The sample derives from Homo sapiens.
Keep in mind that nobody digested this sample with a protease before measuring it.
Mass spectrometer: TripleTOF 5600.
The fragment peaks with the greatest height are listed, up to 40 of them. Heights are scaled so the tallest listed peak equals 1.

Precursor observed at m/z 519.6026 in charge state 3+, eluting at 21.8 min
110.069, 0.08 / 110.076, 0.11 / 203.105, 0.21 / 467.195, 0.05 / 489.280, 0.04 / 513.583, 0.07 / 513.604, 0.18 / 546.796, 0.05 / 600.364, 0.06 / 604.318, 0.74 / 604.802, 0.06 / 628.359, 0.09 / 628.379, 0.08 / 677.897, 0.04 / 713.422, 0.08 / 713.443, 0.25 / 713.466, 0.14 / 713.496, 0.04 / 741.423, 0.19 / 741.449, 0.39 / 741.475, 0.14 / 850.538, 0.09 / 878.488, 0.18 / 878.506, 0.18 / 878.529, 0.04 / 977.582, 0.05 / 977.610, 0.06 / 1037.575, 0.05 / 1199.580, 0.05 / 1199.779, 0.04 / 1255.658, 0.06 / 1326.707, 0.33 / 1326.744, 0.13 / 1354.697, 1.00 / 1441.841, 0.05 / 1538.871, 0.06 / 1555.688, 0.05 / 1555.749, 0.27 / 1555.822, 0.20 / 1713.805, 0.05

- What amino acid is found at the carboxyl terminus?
  S, serine.

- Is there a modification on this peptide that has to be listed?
  No modification to report.

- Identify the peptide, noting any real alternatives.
  VPRGAFIHVDDFPS
Est. probability: 99%

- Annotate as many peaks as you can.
  b12: 1354.70
b11++: 604.32
b7: 741.45
a12: 1326.71
a7: 713.44
y2: 203.11
b8: 878.51
precursor-H2O+++: 513.60
b6: 628.36
Imm-H: 110.07
a6: 600.36
internal-HVDD: 467.20
b9: 977.58
b10++: 546.80
b9++: 489.28